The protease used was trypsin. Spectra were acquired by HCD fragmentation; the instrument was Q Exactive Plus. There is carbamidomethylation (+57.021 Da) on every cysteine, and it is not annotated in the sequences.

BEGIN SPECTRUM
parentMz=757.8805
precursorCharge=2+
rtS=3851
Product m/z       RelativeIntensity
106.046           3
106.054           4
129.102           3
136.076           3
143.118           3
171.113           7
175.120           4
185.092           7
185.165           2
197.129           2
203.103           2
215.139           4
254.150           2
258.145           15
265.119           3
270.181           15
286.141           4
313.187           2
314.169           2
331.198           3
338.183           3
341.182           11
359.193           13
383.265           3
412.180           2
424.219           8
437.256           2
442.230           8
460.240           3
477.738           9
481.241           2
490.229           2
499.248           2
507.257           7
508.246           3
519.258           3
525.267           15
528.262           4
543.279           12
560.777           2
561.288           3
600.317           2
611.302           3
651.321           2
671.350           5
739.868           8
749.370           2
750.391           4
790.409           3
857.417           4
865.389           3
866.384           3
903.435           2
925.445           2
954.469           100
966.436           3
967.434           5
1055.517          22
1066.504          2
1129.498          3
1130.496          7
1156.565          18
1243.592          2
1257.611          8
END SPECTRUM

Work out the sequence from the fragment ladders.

Precursor neutral mass is 1513.746 Da (m/z 757.8805, charge state 2+).

Take water plus a proton (19.018) as the start and read the y series from the C-terminus:
y1 175.120: +156.102 = R
y2 338.183: +163.063 = Y
y3 437.256: +99.073 = V
y4 600.317: +163.061 = Y
y5 671.350: +71.033 = A
y ion 857.417: +186.067 = possibly W, or A + D, or E + G (order not shown)
y ion 954.469: +97.052 = P
y ion 1055.517: +101.048 = T
y ion 1156.565: +101.048 = T
y ion 1257.611: +101.046 = T
Whole peptide (MH+) minus the last y ion: 257.14 = possibly E + K, or R + T (order not shown)

b fragments, read from the N-terminus, starting with one proton (1.007):
b ion 258.145: +257.138 = possibly E + K, or R + T (order not shown)
b ion 359.193: +101.048 = T
b ion 460.240: +101.047 = T
b ion 561.288: +101.048 = T

Result: {257.138}TTTP{186.067}AYVYR, incomplete where a mass is shown.

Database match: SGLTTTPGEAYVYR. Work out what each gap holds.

SGL weighs 257.138, for the gap of 257.138.
GE weighs 186.064, for the gap of 186.067.
Total: 1513.741 Da calculated, 1513.746 Da from the precursor.

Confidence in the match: 0.99
Assignments:
* 175.120 = y1+
* 338.183 = y2+
* 437.256 = y3+
* 600.317 = y4+
* 671.350 = y5+
* 857.417 = y7+
* 954.469 = y8+
* 477.738 = y8++
* 1055.517 = y9+
* 528.262 = y9++
* 1156.565 = y10+
* 1257.611 = y11+
* 258.145 = b3+
* 359.193 = b4+
* 460.240 = b5+
* 561.288 = b6+
* 519.258 = y9-H2O++
* 341.182 = b4-H2O+
* 442.230 = b5-H2O+
* 543.279 = b6-H2O+
* 331.198 = a4+
* 749.370 = precursor-NH3++
* 143.118 = GL-CO internal
* 171.113 = GL internal
* 185.092 = TT-H2O internal
* 197.129 = LT-H2O internal
* 203.103 = TT internal
* 215.139 = LT internal
* 136.076 = immonium Y